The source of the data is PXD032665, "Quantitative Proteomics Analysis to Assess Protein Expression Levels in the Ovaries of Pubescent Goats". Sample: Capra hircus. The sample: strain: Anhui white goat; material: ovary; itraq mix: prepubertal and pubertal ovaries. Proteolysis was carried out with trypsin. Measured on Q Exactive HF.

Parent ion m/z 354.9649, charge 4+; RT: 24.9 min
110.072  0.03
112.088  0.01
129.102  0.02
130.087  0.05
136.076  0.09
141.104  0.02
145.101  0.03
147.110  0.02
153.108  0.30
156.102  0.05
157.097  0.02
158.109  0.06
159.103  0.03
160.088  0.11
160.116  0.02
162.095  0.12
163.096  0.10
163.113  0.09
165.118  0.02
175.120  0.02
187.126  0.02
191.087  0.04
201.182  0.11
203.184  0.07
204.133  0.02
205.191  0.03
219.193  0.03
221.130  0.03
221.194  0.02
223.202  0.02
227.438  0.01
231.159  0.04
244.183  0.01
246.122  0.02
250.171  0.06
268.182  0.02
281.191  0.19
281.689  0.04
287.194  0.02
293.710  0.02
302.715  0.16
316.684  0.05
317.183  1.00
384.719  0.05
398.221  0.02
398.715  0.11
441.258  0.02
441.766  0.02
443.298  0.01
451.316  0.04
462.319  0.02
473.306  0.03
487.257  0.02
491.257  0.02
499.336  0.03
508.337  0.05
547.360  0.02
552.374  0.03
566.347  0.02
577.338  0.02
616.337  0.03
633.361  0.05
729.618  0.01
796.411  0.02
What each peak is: 112.088 (immonium R-NH3), 136.076 (immonium Y), 231.159 (b1++), 317.183 (b3++), 398.715 (b4++), 441.258 (y5-H2O++), 451.316 (y1), 508.337 (y2), 616.337 (b3-NH3), 633.361 (b3)
Peptide call: (itraq8)-RGDYLGK(itraq8)
Estimated probability: 95%
Other possibilities: none in contention
PTMs: an iTRAQ 8-plex tag on the N-terminus and an iTRAQ 8-plex tag on K7
Theoretical neutral mass: 1415.8346 Da
Bonds covered: 5 of 6
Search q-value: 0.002
Protein: CTP synthase (CTPS2, A0A452DPH7)
Protein positions: 103-109
Observed mass: 1415.830 Da
Residues the ladder does not order: G2-D3